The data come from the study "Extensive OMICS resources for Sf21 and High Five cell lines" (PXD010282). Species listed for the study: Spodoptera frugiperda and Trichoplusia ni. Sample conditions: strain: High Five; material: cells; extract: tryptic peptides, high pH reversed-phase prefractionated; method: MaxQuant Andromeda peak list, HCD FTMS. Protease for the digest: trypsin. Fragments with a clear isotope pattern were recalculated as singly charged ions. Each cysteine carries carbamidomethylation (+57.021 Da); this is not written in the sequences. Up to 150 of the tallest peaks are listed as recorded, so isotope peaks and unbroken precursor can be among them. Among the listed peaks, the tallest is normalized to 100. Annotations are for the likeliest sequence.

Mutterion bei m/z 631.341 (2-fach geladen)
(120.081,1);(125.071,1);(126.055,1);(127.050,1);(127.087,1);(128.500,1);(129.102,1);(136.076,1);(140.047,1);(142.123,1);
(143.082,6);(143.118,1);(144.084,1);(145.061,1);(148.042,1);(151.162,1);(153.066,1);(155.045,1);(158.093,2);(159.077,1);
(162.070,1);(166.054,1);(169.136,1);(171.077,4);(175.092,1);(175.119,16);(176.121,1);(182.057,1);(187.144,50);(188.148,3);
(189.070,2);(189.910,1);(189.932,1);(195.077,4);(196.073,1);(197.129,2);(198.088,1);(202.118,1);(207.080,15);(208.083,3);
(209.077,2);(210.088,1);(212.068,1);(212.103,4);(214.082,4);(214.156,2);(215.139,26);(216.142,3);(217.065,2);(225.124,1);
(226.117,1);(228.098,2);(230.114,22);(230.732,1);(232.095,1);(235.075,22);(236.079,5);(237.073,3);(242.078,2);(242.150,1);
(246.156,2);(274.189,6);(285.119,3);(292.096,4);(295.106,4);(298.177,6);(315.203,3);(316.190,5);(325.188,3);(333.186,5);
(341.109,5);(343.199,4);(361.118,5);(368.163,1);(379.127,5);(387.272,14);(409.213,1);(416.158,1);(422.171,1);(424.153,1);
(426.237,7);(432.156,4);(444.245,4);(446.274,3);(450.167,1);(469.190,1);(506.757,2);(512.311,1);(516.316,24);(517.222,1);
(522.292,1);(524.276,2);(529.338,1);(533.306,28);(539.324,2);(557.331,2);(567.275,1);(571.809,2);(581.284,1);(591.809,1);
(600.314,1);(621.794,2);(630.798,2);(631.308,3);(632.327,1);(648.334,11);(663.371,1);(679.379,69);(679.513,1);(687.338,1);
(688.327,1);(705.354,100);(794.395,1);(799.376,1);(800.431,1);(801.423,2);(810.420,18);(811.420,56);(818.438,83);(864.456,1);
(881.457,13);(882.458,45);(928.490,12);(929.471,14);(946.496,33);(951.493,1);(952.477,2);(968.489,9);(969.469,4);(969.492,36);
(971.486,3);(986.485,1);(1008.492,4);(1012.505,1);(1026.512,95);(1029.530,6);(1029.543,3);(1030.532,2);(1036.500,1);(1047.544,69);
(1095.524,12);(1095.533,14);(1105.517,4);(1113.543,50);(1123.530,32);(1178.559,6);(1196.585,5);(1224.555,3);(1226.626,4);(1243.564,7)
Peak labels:
705.354: y7
818.438: y8
1047.544: y10
187.144: a2
946.496: y9
533.306: y5
215.139: b2
230.114: int. TQ
175.119: y1
929.471: y9-NH3
928.490: y9-H2O
648.334: y6
426.237: b4-H2O
1029.530: y10-H2O
298.177: b3-H2O
333.186: y3
316.190: b3
343.199: int. LTQ
444.245: b4
212.103: int. TQ-H2O
188.148: a2 iso1
325.188: int. LTQ-H2O
446.274: y4
216.142: b2 iso1
197.129: b2-H2O
1030.532: y10-H2O iso1
158.093: y1-NH3
557.331: b5
246.156: y2
571.809: y11-H2O^2
214.156: int. QL-CO
524.276: y10^2
539.324: b5-H2O
176.121: y1 iso1
242.150: int. QL
687.338: y7-H2O
800.431: y8-H2O
202.118: int. TQ-CO
688.327: y7-NH3
529.338: a5
159.077: int. SA
799.376: b8-NH3
Top candidate: TLTQLGDSLSAR
Estimated confidence: high
PTMs: none
Formula: C52H92N16O20
Matched intensity: 44%
Bonds covered: 10 of 11
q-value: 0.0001
Observed mass: 1260.667 Da